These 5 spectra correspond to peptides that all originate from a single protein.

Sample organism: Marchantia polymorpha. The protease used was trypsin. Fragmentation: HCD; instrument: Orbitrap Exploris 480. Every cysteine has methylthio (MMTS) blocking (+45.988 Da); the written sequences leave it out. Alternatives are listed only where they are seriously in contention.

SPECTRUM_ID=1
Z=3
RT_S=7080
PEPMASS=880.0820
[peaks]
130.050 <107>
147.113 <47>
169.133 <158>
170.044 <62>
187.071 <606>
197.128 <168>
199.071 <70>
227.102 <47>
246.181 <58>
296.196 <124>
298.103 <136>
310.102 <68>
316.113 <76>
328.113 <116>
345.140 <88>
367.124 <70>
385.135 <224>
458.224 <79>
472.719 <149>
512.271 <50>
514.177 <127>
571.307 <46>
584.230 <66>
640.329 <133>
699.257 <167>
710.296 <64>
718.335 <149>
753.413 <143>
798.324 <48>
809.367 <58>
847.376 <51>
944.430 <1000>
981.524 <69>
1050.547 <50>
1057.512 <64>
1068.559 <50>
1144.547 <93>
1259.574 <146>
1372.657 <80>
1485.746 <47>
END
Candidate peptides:
- (pyro)-QSEGEPVVSEQLLDSLPEGNADDVK (0.99)
Peak identities: 147.113 = y1, 246.181 = y2, 718.335 = y7, 847.376 = y8, 944.430 = y9, 472.719 = y9²⁺, 1057.512 = y10, 1144.547 = y11, 1259.574 = y12, 1372.657 = y13, 1485.746 = y14, 199.071 = b2, 328.113 = b3, 385.135 = b4, 514.177 = b5, 710.296 = b7, 809.367 = b8, 458.224 = y4-H2O, 310.102 = b3-H2O, 367.124 = b4-H2O, 169.133 = int. PV-CO, 187.071 = int. EG, 197.128 = int. PV, 227.102 = int. EP, 296.196 = int. PVV, 298.103 = int. EGE-H2O, 316.113 = int. EGE, 345.140 = int. SEQ, 512.271 = int. PVVSE, 584.230 = int. PEGNAD, 640.329 = int. PVVSEQ

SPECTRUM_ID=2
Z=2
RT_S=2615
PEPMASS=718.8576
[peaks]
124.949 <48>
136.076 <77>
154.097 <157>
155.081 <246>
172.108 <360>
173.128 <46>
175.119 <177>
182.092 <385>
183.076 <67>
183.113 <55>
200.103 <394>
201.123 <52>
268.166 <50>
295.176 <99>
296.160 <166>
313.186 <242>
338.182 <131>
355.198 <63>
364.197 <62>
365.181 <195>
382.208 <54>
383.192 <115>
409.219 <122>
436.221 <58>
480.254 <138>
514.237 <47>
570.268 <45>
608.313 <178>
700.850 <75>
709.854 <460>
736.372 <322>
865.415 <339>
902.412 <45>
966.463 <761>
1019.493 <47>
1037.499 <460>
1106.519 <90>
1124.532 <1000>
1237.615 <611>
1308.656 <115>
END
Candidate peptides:
- QALSATEQQAAYR (0.99)
Peak identities: 175.119 = y1, 338.182 = y2, 409.219 = y3, 480.254 = y4, 608.313 = y5, 736.372 = y6, 865.415 = y7, 966.463 = y8, 1037.499 = y9, 1124.532 = y10, 1237.615 = y11, 1308.656 = y12, 200.103 = b2, 313.186 = b3, 1019.493 = y9-H2O, 1106.519 = y10-H2O, 182.092 = b2-H2O, 183.076 = b2-NH3, 295.176 = b3-H2O, 296.160 = b3-NH3, 382.208 = b4-H2O, 383.192 = b4-NH3, 172.108 = a2, 709.854 = prec-H2O²⁺, 173.128 = int. LS-CO, 183.113 = int. LS-H2O, 201.123 = int. LS, 136.076 = immonium Y

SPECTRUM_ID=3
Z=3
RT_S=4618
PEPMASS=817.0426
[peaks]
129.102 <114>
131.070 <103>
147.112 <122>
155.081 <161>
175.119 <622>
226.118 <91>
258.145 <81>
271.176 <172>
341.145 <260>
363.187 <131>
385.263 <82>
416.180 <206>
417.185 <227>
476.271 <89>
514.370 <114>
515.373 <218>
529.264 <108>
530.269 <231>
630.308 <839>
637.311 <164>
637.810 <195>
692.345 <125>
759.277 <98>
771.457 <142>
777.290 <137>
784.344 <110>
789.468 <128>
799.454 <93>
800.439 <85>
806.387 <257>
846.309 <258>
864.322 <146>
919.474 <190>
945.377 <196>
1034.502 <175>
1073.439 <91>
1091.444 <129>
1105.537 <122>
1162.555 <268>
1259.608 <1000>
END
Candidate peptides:
- SGTEESGESVQVPGADINSELSEK (0.99)
Peak identities: 147.112 = y1, 363.187 = y3, 476.271 = y4, 692.345 = y6, 806.387 = y7, 919.474 = y8, 1034.502 = y9, 1105.537 = y10, 1162.555 = y11, 1259.608 = y12, 630.308 = y12²⁺, 777.290 = b8, 864.322 = b9, 1091.444 = b11, 129.102 = y1-H2O, 258.145 = y2-H2O, 759.277 = b8-H2O, 846.309 = b9-H2O, 945.377 = b10-H2O, 1073.439 = b11-H2O, 155.081 = int. PG, 226.118 = int. PGA, 341.145 = int. PGAD

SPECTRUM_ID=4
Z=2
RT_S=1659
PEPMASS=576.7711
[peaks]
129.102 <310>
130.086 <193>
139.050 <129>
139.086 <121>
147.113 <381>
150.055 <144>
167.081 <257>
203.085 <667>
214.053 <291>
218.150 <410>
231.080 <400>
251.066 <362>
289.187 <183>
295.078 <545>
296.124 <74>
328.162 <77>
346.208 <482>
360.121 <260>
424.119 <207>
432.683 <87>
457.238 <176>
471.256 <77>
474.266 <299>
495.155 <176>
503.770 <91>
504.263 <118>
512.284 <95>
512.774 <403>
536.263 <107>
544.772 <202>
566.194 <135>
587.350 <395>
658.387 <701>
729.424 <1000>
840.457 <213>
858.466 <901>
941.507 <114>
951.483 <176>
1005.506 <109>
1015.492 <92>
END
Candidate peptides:
- M(ox)M(ox)EAALQGAAK (0.99)
Peak identities: 147.113 = y1, 218.150 = y2, 289.187 = y3, 346.208 = y4, 474.266 = y5, 587.350 = y6, 658.387 = y7, 729.424 = y8, 858.466 = y9, 1005.506 = y10, 295.078 = b2, 424.119 = b3, 495.155 = b4, 566.194 = b5, 129.102 = y1-H2O, 130.086 = y1-NH3, 457.238 = y5-NH3, 840.457 = y9-H2O, 941.507 = y10-CH4SO, 231.080 = b2-CH4SO, 360.121 = b3-CH4SO, 544.772 = prec-CH4SO²⁺, 328.162 = int. QGAA

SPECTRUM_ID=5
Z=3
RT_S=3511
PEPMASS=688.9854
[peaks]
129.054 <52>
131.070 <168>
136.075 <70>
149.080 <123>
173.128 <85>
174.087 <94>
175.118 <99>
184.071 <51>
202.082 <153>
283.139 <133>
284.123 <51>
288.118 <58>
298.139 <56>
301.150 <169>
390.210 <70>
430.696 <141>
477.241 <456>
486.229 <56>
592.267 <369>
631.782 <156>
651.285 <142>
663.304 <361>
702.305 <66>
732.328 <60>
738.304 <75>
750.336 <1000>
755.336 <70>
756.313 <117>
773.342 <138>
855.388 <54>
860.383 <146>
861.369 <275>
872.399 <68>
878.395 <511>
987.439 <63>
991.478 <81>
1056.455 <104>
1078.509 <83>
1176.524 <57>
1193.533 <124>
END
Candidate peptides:
- NSVGQTDAVDSLQSADSTNR (0.99)
Peak identities: 175.118 = y1, 390.210 = y3, 477.241 = y4, 592.267 = y5, 663.304 = y6, 750.336 = y7, 878.395 = y8, 991.478 = y9, 1078.509 = y10, 1193.533 = y11, 202.082 = b2, 301.150 = b3, 486.229 = b5, 702.305 = b7, 773.342 = b8, 987.439 = b10, 732.328 = y7-H2O, 860.383 = y8-H2O, 861.369 = y8-NH3, 430.696 = y8-H2O²⁺, 184.071 = b2-H2O, 283.139 = b3-H2O, 284.123 = b3-NH3, 755.336 = b8-H2O, 756.313 = b8-NH3, 855.388 = b9-NH3, 1056.455 = b11-H2O, 174.087 = a2, 288.118 = int. TDA

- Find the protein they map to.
  TATA element modulatory factor 1 TATA binding domain-containing protein (AXG93_3017s1040, A0A176WHG9).

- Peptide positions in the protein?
  SGTEESGESVQVPGADINSELSEK (127-150), QSEGEPVVSEQLLDSLPEGNADDVK (167-191), NSVGQTDAVDSLQSADSTNR (218-237), MMEAALQGAAK (323-333), QALSATEQQAAYR (531-543).

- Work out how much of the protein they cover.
  The peptides include 93 of the 938 residues of the protein (10%).